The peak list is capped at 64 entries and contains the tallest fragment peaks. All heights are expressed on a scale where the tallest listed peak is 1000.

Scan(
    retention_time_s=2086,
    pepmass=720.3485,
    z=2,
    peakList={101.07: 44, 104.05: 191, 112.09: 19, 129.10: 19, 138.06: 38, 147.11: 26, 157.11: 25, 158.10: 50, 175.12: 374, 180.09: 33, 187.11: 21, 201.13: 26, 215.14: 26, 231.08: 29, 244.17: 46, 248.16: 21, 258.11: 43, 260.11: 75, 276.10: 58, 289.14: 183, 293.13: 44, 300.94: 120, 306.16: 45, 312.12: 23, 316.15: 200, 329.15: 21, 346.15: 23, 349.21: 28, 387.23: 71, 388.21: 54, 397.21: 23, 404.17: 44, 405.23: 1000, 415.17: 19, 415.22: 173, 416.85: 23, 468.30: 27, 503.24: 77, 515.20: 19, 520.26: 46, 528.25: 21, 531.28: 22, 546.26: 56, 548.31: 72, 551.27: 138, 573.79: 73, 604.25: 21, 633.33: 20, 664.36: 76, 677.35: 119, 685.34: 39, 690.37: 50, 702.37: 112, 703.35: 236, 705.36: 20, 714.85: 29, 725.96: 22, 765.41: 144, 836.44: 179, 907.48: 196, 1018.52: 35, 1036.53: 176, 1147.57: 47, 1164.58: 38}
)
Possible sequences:
1. SGMQEAATISDTTK: confident, 99%
Modified residues: none | Formula: C57H98N16O25S | Monoisotopic mass: 1438.6610 Da | Precursor mass error: +14.9 ppm | Matched intensity: 33% | Backbone bonds with an ion: 10 of 13 | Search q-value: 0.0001 | Neutral mass: 1438.682 Da
Ion assignments:
- 147.11: y1
- 248.16: y2
- 349.21: y3
- 551.27: y5
- 664.36: y6
- 765.41: y7
- 836.44: y8
- 907.48: y9
- 1036.53: y10
- 1164.58: y11
- 276.10: b3
- 404.17: b4
- 604.25: b6
- 129.10: y1-H2O
- 1018.52: y10-H2O
- 1147.57: y11-NH3
- 573.79: y11-H2O²⁺
- 515.20: b5-H2O
- 316.15: int ISD
- 329.15: int QEA
- 101.07: immonium Q
- 104.05: immonium M

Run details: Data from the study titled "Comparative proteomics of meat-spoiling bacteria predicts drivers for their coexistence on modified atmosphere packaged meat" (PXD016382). Conditions of this sample: material: bacterial cells; medium: meat simulation medium; time: exponential growth phase. Proteins were proteolysed with trypsin. Instrument: Q Exactive HF-X; fragmentation: HCD.